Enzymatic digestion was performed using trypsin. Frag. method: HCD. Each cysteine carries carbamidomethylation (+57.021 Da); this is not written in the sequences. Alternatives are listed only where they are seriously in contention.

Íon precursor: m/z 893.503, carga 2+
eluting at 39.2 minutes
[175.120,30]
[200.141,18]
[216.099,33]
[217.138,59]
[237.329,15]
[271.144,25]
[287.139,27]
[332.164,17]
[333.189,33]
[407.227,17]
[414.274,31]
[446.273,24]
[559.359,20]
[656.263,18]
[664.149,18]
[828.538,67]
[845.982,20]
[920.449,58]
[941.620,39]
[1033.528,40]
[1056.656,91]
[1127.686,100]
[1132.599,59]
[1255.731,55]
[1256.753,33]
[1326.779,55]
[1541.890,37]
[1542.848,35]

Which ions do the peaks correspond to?
175.120 is y1+, 333.189 is y3+, 446.273 is y4+, 559.359 is y5+, 828.538 is y8+, 941.620 is y9+, 1056.656 is y10+, 1127.686 is y11+, 1255.731 is y12+, 1326.779 is y13+, 1541.890 is y16+, 332.164 is b3+, 217.138 is a2+, 216.099 is int SGA, 271.144 is int AAQ, 287.139 is int SGAA

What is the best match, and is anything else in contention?
MISGAAQADIGVLIISAR
Assignment confidence: 99%
Close rivals: none in contention

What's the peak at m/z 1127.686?
The annotation at m/z 1127.686 is y11+, which stands for the last 11 residues (ADIGVLIISAR), charge 1+.

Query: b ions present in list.
b3.

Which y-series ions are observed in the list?
y1, y3, y4, y5, y8, y9, y10, y11, y12, y13 and y16.